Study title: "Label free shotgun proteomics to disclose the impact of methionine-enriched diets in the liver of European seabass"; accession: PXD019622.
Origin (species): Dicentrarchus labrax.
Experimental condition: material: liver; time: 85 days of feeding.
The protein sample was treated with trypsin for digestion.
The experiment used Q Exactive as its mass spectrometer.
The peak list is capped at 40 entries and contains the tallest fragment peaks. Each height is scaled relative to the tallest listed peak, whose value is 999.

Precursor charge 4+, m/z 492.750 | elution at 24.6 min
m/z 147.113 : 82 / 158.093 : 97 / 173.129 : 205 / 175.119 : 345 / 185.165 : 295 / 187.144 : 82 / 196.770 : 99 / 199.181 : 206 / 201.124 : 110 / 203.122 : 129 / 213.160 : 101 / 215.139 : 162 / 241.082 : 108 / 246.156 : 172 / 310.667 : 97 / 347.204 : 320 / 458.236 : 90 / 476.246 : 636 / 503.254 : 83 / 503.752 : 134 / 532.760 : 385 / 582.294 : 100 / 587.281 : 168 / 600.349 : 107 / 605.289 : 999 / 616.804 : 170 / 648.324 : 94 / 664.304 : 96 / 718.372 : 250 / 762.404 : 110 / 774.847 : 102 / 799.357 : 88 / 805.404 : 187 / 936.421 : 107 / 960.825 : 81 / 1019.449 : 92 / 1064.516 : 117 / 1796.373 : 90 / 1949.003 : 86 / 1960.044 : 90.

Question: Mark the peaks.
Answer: y1 175.12, y2 246.16, y3 347.20, y4 476.25, y5 605.29, y6 718.37, y7 805.40, b6 648.32, b10 1064.52, b10 2+ 532.76, b11 2+ 582.29, y1-NH3 158.09, y4-H2O 458.24, y5-H2O 587.28, b12-H2O 2+ 616.80, internal SI-CO 173.13, internal LT-CO 187.14, internal SI 201.12, internal LT 215.14

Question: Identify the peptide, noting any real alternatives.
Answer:
- KHSSHALTSDVSIEETAR [near certain]

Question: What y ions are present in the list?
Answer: y1, y2, y3, y4, y5, y6 and y7.